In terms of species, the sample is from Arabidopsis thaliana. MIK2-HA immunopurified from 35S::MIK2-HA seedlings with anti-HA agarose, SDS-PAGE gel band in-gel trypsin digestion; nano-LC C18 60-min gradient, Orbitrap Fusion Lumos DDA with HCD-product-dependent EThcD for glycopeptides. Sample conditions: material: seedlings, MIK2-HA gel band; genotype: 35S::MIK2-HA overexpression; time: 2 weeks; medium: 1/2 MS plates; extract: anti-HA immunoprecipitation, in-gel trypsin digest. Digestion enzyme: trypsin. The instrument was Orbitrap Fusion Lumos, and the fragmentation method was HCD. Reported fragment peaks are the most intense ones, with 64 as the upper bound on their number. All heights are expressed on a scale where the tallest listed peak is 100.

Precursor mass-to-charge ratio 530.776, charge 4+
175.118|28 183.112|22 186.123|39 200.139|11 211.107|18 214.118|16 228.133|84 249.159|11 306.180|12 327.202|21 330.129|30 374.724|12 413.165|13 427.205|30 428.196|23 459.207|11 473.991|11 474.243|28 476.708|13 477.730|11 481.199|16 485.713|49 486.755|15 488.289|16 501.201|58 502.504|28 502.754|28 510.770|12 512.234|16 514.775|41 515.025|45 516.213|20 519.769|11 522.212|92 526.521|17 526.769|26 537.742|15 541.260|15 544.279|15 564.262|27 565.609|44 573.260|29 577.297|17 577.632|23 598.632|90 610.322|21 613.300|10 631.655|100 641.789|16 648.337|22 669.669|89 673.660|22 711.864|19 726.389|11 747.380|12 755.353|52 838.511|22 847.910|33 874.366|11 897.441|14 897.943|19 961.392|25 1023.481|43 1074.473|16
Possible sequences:
1. INVVK(cam)GVAHALSYM(ox)HHDR, probability 0.75
2. something unlisted, probability 0.25
Fragment matches:
175.118,y(1)
427.205,y(3)
564.262,y(4)
874.366,y(6)
961.392,y(7)
481.199,y(7)++
1074.473,y(8)
537.742,y(8)++
573.260,y(9)++
641.789,y(10)++
428.196,y(10)+++
755.353,y(13)++
847.910,y(14)++
565.609,y(14)+++
897.441,y(15)++
598.632,y(15)+++
631.655,y(16)+++
473.991,y(16)++++
669.669,y(17)+++
502.504,y(17)++++
228.133,b(2)
327.202,b(3)
838.511,b(8)
488.289,b(9)++
541.260,y(9)-CH4SO++
211.107,b(2)-NH3
200.139,a(2)
514.775,precursor-CH4SO++++
526.521,precursor-NH3++++
186.123,NV-CO internal
214.118,NV internal
502.754,y(17)++++ 13C
515.025,precursor-CH4SO++++ 13C
526.769,precursor-NH3++++ 13C
897.943,y(15)++ 13C